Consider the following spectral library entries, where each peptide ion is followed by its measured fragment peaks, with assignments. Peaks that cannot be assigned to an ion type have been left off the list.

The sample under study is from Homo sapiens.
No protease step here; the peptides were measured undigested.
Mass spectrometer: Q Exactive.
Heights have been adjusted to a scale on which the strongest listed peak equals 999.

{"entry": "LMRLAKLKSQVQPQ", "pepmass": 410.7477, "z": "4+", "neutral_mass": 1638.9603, "mz": [130.050, 147.076, 201.122, 226.118, 227.102, 244.128, 401.236, 466.285, 477.818, 576.361, 713.452, 1141.722, 1152.696, 1169.715, 1240.791, 1251.775, 1268.786, 1368.845, 1378.819, 1379.822, 1396.841], "intensity": [138, 102, 56, 54, 259, 157, 51, 100, 47, 58, 78, 250, 249, 530, 974, 253, 999, 103, 70, 456, 411], "ann": ["y1-NH3", "y1", "b3++", "y2-H2O", "y2-NH3", "y2", "b3", "b12+++", "b8++", "b10-H2O++", "b6", "a10", "b10-NH3", "b10", "a11", "b11-NH3", "b11", "a12", "b12-H2O", "b12-NH3", "b12"]}
Estimated confidence: 0.99